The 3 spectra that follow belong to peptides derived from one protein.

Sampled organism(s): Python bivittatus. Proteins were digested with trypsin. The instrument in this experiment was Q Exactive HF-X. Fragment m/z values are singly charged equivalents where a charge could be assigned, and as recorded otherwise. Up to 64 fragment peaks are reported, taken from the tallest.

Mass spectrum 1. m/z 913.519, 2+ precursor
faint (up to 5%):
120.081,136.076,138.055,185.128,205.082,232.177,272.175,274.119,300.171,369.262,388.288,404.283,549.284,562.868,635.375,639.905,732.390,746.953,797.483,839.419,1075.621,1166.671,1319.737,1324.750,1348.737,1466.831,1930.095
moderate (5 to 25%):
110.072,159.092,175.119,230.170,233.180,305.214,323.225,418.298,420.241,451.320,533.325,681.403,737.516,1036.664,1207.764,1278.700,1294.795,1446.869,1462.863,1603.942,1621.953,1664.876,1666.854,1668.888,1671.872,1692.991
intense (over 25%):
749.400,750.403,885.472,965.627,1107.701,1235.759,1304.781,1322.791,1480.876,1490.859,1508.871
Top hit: [TMTpro]-K[TMTpro]IDAAQSWLAD [firm, 99%]
Fragment assignments: 1322.79 [b7] | 1235.76 [b6] | 1304.78 [b7-H2O] | 1480.88 [a8] | 965.63 [b3] | 1508.87 [b8] | 1490.86 [b8-H2O] | 1107.70 [b5] | 1621.95 [b9] | 1036.66 [b4] | 1207.76 [a6] | 1294.80 [a7] | 305.21 [cleaved tag] | 159.09 [immonium W] | 1603.94 [b9-H2O] | 737.52 [b1] | 1692.99 [b10] | 185.13 [internal LA] | 272.18 [internal WL-CO] | 274.12 [internal SW] | 300.17 [internal WL] | 205.08 [y2]

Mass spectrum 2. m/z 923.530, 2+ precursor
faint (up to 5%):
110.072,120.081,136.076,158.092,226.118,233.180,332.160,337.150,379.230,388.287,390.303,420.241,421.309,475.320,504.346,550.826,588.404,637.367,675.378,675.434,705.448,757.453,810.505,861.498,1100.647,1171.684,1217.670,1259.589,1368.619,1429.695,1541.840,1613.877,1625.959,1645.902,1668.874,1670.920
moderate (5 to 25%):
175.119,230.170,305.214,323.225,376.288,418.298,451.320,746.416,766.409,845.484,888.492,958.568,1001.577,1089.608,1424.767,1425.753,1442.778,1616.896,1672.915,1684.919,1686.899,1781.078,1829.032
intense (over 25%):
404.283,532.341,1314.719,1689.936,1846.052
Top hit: [TMTpro]-VQPQMLVAGATSIAR [firm, 99%]
Fragment assignments: 1846.05 [precursor] | 1314.72 [y13] | 404.28 [b1] | 532.34 [b2] | 1442.78 [y14] | 305.21 [cleaved tag] | 376.29 [a1] | 175.12 [y1] | 888.49 [b5] | 746.42 [y8] | 1001.58 [b6] | 958.57 [y10] | 1425.75 [y14-NH3] | 845.48 [y9] | 1089.61 [y11] | 1424.77 [y14-H2O] | 757.45 [b4] | 1100.65 [b7] | 504.35 [a2] | 675.38 [y7] | 1217.67 [y12] | 1171.68 [b8] | 226.12 [internal QP] | 158.09 [y1-NH3]

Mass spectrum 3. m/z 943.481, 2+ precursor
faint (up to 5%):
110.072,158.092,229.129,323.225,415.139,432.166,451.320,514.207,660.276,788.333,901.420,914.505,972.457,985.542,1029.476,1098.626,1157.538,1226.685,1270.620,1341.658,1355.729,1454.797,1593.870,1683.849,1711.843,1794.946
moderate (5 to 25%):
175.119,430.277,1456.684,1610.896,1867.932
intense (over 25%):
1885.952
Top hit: C[Carbamidomethyl]DRVEQLAGQLADLAAR [firm, 99%]
Fragment assignments: 1885.95 [precursor] | 1456.68 [b13] | 430.28 [y4] | 1610.90 [y15] | 175.12 [y1] | 985.54 [y10] | 914.51 [y9] | 1226.69 [y12] | 1157.54 [b10] | 660.28 [b5] | 1355.73 [y13] | 1098.63 [y11] | 415.14 [b3-NH3] | 972.46 [b8] | 1454.80 [y14] | 432.17 [b3] | 1270.62 [b11] | 1711.84 [b16] | 901.42 [b7] | 1683.85 [a16] | 1029.48 [b9] | 1593.87 [y15-NH3] | 229.13 [y2-NH3] | 514.21 [b4-NH3] | 788.33 [b6] | 158.09 [y1-NH3] | 1341.66 [b12]

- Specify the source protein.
  Vinculin (VCL, A0A9F2N7E9).

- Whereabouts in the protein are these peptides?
  KIDAAQSWLAD (387-397), CDRVEQLAGQLADLAAR (545-561), VQPQMLVAGATSIAR (744-758).

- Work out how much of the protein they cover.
  43 of 1141 amino acid residues (4%).